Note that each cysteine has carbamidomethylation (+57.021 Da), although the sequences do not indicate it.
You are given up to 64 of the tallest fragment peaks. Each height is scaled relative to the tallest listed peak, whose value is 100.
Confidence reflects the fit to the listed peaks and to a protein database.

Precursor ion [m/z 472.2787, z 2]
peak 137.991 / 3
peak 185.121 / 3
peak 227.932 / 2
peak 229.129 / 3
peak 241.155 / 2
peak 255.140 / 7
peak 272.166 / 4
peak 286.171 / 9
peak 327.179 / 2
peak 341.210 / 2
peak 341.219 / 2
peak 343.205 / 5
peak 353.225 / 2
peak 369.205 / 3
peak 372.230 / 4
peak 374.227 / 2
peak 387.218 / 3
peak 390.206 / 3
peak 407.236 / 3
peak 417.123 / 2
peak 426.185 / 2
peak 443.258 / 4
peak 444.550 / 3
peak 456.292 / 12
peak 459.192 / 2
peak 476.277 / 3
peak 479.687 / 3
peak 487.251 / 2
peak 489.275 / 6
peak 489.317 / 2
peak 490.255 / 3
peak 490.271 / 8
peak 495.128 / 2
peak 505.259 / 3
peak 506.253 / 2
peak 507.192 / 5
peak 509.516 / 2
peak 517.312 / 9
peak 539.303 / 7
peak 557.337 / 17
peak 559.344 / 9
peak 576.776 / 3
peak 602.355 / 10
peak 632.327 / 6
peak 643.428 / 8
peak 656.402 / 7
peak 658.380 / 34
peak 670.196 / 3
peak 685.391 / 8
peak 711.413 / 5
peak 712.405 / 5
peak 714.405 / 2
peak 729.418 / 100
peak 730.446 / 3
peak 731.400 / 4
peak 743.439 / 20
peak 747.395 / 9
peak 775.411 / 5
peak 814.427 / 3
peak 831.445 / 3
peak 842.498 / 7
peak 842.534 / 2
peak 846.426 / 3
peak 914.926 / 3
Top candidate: TLATTLAPR, 0.99
PTMs: none; Elemental formula: C41H74N12O13; Protein match: HEAT repeat-containing protein 1 (HEATR1, Q9H583); Position in protein: 1812-1820; Species: Homo sapiens; Measured neutral mass: 942.543 Da; Residues the ladder does not order: P8-R9
Marked peaks: y2 272.166 | y3 343.205 | y4 456.292 | y5 557.337 | y6 658.380 | y7 729.418 | y8 842.498 | b3 286.171 | b4 387.218 | y2-NH3 255.140 | y7-H2O 711.413 | b4-H2O 369.205

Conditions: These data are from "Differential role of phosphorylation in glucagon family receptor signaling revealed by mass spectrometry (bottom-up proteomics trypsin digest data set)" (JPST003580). Derived from Homo sapiens. Recorded for this sample: strain: FreeStyle 293-F; material: cells; treatment: vehicle (DMSO); time: 10 min. Protease used: trypsin.